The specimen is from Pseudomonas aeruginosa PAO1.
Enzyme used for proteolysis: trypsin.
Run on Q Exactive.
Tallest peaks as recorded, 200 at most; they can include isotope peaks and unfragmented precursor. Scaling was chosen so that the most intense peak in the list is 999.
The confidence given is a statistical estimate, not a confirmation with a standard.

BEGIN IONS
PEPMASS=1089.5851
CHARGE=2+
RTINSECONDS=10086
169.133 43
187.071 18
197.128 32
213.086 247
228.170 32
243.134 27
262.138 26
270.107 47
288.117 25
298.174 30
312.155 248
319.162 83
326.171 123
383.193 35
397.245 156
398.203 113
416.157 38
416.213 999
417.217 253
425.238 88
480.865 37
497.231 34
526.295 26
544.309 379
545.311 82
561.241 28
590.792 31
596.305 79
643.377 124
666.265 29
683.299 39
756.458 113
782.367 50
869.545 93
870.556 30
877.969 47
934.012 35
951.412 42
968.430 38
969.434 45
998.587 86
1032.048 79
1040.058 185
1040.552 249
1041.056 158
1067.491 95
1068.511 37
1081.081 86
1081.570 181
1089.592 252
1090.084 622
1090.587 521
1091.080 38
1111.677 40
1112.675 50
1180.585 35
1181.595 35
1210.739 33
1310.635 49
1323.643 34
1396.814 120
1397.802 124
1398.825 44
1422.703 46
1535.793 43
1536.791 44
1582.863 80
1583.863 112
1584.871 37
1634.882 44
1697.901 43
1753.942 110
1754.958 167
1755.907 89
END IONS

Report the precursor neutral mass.
Computed: 2177.156 Da. Method: (m/z − 1.00728) × 2.

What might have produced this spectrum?
VPDIGNGEGEVIELLVKPGDK
Confidence: firm

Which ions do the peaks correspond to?
a2+ (169.133), internal GE (187.071), b2+ (197.128), internal PD (213.086), internal VK (228.170), internal IE (243.134), y2+ (262.138), internal PGD (270.107), b3+ (312.155), y3+ (319.162), internal PDI (326.171), internal PDIG (383.193), a4+ (397.245), y4-H2O+ (398.203), y4+ (416.213), y4+ isotope (417.217), b4+ (425.238), y5-H2O+ (526.295), y5+ (544.309), y5+ isotope (545.311), b6+ (596.305), y6+ (643.377), y7+ (756.458), b8+ (782.367), y8+ (869.545), y8+ isotope (870.556), y18++ (934.012), b10-NH3+ (951.412), b10+ (968.430), b10+ isotope (969.434), y9+ (998.587), y20++ (1040.058), y20++ isotope (1040.552), y20++ 2nd isotope (1041.056), b11+ (1067.491), p-NH3++ (1081.081), p++ (1089.592), p++ isotope (1090.084), p++ 2nd isotope (1090.587), p++ 3rd isotope (1091.080), y10+ (1111.677), y10+ isotope (1112.675), b12+ (1180.585), b12+ isotope (1181.595), y11+ (1210.739), y13+ (1396.814), b14+ (1422.703), b15+ (1535.793), b15+ isotope (1536.791), y15+ (1582.863), y15+ isotope (1583.863), y15+ 2nd isotope (1584.871), b16+ (1634.882), y17+ (1753.942), y17+ isotope (1754.958)

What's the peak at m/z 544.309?
The peak at m/z 544.309 is assigned to y5+, which represents the last 5 residues (KPGDK), charge 1+.

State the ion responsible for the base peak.
mz=416.213; ion=y4+; description=the last 4 residues (PGDK), charge 1+

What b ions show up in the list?
b2, b3, b4, b6, b8, b10, b11, b12, b14, b15 and b16.

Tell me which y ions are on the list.
y2, y3, y4, y5, y6, y7, y8, y9, y10, y11, y13, y15, y17, y18 and y20.